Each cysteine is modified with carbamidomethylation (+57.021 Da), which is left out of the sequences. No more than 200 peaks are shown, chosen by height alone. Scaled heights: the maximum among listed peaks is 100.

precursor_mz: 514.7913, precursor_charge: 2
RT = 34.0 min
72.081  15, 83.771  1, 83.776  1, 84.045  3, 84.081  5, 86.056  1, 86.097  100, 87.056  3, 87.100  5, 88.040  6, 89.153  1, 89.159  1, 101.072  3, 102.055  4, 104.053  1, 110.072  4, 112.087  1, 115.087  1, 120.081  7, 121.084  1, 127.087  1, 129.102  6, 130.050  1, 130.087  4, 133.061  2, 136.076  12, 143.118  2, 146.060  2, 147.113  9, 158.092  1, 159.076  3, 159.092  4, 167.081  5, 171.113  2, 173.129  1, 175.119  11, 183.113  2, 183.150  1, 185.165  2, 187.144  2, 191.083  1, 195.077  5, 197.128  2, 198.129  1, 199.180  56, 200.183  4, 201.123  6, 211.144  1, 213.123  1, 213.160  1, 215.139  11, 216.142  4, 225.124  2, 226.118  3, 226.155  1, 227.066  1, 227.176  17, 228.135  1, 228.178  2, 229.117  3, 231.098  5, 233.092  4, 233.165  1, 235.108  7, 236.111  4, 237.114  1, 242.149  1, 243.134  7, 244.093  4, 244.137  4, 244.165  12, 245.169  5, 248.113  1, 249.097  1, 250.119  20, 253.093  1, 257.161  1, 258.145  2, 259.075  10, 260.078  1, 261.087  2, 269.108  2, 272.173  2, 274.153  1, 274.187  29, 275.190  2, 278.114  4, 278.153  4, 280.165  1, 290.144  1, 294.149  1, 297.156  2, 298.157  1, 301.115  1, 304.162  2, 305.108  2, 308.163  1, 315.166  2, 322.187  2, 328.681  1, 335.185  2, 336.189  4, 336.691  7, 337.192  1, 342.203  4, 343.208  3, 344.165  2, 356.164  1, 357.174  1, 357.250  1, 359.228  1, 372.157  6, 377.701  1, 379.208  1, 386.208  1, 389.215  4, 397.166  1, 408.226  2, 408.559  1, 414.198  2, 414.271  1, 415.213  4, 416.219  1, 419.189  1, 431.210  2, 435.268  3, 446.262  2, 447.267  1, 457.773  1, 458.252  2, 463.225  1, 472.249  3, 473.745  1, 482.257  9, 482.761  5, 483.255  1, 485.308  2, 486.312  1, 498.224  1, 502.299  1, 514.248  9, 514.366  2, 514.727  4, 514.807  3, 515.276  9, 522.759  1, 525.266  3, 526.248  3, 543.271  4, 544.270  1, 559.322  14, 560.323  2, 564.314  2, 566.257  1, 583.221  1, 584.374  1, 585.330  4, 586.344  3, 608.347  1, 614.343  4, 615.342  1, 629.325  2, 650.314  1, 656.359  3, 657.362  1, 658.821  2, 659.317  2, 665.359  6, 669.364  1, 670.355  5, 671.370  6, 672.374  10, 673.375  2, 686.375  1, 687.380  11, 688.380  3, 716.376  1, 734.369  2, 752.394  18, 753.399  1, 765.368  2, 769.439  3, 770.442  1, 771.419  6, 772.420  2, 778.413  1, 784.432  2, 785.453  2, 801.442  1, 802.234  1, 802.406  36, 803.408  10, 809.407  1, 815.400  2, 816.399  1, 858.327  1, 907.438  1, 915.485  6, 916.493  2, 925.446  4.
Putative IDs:
* LLDQGLDVR - 0.99
Precursor error: +1.8 ppm | Matched intensity: 46% | Backbone bonds with an ion: 8 of 8 | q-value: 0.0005 | Protein match: Dehydrogenase/reductase SDR family member 4 (PSYICH_LOCUS5197, A0A9P0CM38) | Organism: Psylliodes chrysocephalus | Order not fixed by the main ion series: none
Identified fragments: 72.081 (imm V) | 84.045 (imm Q-NH3) | 86.097 (imm L/I) | 87.100 (imm L/I 13C) | 88.040 (imm D) | 101.072 (imm Q) | 112.087 (imm R-NH3) | 143.118 (int(GL-CO)) | 158.092 (y1-NH3+) | 171.113 (int(GL)) | 175.119 (y1+) | 199.180 (a2+) | 200.183 (a2+ 13C) | 201.123 (int(LD-CO)) | 227.176 (b2+) | 228.178 (b2+ 13C) | 229.117 (int(LD)) | 244.093 (int(DQ)) | 257.161 (y2-NH3+) | 274.187 (y2+) | 275.190 (y2+ 13C) | 280.165 (y5++) | 301.115 (int(DQG)) | 335.185 (y6-H2O++) | 342.203 (b3+) | 357.174 (int(LDQ)) | 389.215 (y3+) | 414.198 (int(LDQG)) | 458.252 (y8++) | 502.299 (y4+) | 559.322 (y5+) | 560.323 (y5+ 13C) | 669.364 (y6-H2O+) | 670.355 (y6-NH3+) | 687.380 (y6+) | 688.380 (y6+ 13C) | 802.406 (y7+) | 803.408 (y7+ 13C) | 915.485 (y8+) | 916.493 (y8+ 13C)

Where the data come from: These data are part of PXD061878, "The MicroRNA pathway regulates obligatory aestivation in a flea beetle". organism=Psylliodes chrysocephalus. Sample conditions: material: whole body, adult females (pool of 4). Protease used: trypsin. Acquisition details: instrument Q Exactive, fragmentation HCD.